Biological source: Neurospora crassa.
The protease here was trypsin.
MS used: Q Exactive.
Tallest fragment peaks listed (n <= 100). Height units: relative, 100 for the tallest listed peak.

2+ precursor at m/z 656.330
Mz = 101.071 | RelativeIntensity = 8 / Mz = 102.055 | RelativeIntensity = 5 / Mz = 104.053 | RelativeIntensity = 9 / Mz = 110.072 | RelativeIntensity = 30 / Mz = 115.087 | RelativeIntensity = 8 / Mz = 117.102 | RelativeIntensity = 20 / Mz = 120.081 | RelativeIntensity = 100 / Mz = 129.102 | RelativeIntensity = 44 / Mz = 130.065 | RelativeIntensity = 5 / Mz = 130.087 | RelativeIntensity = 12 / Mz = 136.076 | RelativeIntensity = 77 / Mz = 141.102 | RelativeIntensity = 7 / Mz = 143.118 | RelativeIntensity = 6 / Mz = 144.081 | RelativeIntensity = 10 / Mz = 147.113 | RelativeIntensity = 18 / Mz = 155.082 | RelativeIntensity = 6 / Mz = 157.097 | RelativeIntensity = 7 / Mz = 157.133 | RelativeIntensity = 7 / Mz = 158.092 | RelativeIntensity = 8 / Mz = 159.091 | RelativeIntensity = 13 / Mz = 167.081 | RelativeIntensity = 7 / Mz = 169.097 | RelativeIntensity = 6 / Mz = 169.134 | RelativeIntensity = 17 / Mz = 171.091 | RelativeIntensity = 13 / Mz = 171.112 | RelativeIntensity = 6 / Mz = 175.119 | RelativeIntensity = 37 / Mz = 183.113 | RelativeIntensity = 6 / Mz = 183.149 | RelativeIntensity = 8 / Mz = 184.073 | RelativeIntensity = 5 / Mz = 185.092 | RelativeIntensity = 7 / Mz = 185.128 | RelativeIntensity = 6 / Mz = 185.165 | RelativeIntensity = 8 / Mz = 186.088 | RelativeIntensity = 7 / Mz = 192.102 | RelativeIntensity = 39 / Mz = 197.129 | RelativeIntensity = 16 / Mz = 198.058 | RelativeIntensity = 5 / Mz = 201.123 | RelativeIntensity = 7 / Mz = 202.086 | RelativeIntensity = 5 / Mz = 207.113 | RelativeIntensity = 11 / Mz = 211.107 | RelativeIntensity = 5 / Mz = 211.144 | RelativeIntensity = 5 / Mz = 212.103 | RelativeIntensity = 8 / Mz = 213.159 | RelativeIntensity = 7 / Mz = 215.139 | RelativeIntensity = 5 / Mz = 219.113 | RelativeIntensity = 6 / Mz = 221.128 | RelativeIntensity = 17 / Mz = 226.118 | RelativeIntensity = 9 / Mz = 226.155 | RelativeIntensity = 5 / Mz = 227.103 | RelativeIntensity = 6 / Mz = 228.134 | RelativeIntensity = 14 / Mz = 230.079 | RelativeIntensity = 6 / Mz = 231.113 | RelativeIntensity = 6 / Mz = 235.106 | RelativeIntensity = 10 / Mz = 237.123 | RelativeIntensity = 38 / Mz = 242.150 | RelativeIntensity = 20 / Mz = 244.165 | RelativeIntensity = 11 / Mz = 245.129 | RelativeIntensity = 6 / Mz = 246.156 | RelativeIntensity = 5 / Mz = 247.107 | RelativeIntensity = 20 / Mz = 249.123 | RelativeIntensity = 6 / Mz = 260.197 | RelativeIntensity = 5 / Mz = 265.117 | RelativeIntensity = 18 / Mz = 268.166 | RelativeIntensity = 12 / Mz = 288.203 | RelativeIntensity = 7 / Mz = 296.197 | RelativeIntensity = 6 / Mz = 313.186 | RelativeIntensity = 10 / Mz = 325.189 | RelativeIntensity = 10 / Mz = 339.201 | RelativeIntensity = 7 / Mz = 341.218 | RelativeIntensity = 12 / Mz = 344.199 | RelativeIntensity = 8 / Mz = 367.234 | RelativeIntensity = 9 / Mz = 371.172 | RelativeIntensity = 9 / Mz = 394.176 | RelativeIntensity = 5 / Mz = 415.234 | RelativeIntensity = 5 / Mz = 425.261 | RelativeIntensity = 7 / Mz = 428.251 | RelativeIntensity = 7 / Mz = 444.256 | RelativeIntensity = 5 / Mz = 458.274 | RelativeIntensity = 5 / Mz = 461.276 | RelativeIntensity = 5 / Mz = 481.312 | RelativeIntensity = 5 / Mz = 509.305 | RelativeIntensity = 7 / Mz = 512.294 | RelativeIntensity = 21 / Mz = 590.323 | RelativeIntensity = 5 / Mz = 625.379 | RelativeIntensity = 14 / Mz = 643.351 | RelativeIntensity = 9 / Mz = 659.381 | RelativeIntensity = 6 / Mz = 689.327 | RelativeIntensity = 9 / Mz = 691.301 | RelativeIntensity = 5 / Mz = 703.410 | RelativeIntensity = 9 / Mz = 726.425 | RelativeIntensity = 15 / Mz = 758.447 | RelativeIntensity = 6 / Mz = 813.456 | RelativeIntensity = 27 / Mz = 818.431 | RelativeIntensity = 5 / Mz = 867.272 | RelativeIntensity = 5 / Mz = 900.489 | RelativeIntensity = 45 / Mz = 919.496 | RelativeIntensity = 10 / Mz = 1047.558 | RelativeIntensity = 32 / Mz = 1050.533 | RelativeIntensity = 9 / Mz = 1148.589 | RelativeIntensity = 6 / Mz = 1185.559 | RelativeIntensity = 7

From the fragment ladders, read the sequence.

For the precursor at m/z 656.330 in charge state 2+, the neutral mass is 1310.645 Da.

In the y series, reading runs from the C-terminus and begins at water plus a proton (19.018):
y1 175.119: +156.101 = R
y2 288.203: +113.084 = L/I
y3 425.261: +137.058 = H
y4 512.294: +87.033 = S
y5 625.379: +113.085 = L/I
y6 726.425: +101.046 = T
y7 813.456: +87.031 = S
y8 900.489: +87.033 = S
y9 1047.558: +147.069 = F
From the last y ion to the intact peptide (MH+): 264.09 = possibly T + Y

Reading, N- to C-terminus: [264.09 Da]FSSTLSHLR (unresolved stretches are given as masses). Leu and Ile weigh the same, so both are written L.

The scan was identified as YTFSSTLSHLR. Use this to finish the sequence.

The gap of 264.09 is YT, calculated 264.111.
Total: 1310.662 Da calculated, 1310.645 Da from the precursor.

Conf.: 90%
Fragment matches:
175.119	y1
288.203	y2
425.261	y3
512.294	y4
625.379	y5
726.425	y6
813.456	y7
900.489	y8
1047.558	y9
265.117	b2
158.092	y1-NH3
247.107	b2-H2O
394.176	b3-H2O
237.123	a2
183.113	internal-LS-H2O
197.129	internal-TL-H2O
201.123	internal-LS
207.113	internal-FS-CO
215.139	internal-TL
221.128	internal-TF-CO
231.113	internal-TF-H2O
235.106	internal-FS
249.123	internal-TF
110.072	imm(H)
120.081	imm(F)
136.076	imm(Y)